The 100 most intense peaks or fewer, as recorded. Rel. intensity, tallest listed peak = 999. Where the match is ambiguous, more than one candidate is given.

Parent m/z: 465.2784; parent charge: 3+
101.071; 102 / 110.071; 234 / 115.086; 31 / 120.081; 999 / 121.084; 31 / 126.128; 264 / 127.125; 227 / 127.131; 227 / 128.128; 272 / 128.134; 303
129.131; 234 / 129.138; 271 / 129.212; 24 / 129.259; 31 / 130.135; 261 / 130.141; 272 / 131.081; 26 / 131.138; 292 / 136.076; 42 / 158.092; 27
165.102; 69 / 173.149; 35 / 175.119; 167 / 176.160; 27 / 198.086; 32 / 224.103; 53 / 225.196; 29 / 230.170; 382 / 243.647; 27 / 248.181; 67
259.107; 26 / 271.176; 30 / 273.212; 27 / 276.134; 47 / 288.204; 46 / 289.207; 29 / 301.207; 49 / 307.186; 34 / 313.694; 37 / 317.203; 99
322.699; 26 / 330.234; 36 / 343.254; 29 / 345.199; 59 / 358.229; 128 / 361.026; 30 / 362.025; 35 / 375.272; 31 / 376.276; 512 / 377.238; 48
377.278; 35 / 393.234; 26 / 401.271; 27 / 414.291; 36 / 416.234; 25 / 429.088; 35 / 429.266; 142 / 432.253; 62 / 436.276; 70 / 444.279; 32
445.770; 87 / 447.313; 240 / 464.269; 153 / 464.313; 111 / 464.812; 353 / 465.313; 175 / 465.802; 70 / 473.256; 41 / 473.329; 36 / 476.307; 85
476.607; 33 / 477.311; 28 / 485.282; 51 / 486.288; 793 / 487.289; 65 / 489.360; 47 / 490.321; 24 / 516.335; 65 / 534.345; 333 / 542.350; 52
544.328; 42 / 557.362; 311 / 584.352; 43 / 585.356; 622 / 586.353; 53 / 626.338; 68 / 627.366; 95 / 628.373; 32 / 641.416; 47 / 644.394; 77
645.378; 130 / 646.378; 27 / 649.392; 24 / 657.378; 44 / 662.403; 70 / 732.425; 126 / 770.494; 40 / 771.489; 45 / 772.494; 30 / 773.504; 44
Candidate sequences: {"[+229.1629]-QAGVFQSAK[+229.1629]": "99%"}
Formula: C57[13C]8H106N14[15N]2O17 | Monoisotopic mass: 1392.8131 Da | Precursor mass error: +0.2 ppm | Explained intensity: 69% | Order taken from the database: none
Peak assignments: Imm-F = 120.081; b3 = 486.288; b4 = 585.356; y1 = 376.276; intact tag = 230.170; y3 = 534.345; a4 = 557.362; reporter ion = 128.134; reporter ion = 131.138; reporter ion = 128.128; reporter ion = 130.141; reporter ion = 129.138; reporter ion = 126.128; reporter ion = 130.135; y2 = 447.313; reporter ion = 129.131; reporter ion = 127.125; reporter ion = 127.131; b2 = 429.266; y4-NH3 = 645.378; b1 = 358.229; b5 = 732.425; Imm-Q = 101.071; y6-H2O 2+ = 445.770; y4-H2O = 644.394; y4 = 662.403; b3 iso1 = 487.289; y3-H2O = 516.335; int(FQ) = 276.134; a1 = 330.234; y1 iso1 = 377.278; Imm-F iso1 = 121.084; y4-NH3 iso1 = 646.378; a2 = 401.271; y4-H2O 2+ = 322.699

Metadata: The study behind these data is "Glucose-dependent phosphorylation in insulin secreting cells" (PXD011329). Biological source: Rattus norvegicus. Enzymatic digestion was performed using trypsin. The instrument in this experiment was LTQ Orbitrap Elite.